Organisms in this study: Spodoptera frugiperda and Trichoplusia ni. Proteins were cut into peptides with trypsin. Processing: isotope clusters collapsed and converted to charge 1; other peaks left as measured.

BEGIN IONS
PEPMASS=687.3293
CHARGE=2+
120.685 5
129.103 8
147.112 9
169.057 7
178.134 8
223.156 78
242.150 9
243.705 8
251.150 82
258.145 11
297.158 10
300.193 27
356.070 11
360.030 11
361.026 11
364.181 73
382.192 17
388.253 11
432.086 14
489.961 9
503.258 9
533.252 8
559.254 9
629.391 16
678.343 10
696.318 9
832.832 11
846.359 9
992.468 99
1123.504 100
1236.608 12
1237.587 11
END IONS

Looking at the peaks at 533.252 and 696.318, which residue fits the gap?
The interval measures 163.066 and matches tyrosine (Y), residue mass 163.063.

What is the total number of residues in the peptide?
Length: 11 residues.

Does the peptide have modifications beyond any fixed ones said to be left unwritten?
No modifications to list.

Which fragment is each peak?
y1-H2O at 129.103, y1 at 147.112, a2 at 223.156, b2 at 251.150, y2-H2O at 258.145, int PAQ at 297.158, b3-H2O at 364.181, b3 at 382.192, y4 at 533.252, b6 at 678.343, y5 at 696.318, y8 at 992.468, y9 at 1123.504, y10 at 1236.608

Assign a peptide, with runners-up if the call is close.
#1 HLMPAQYQEEK (confidence 99%)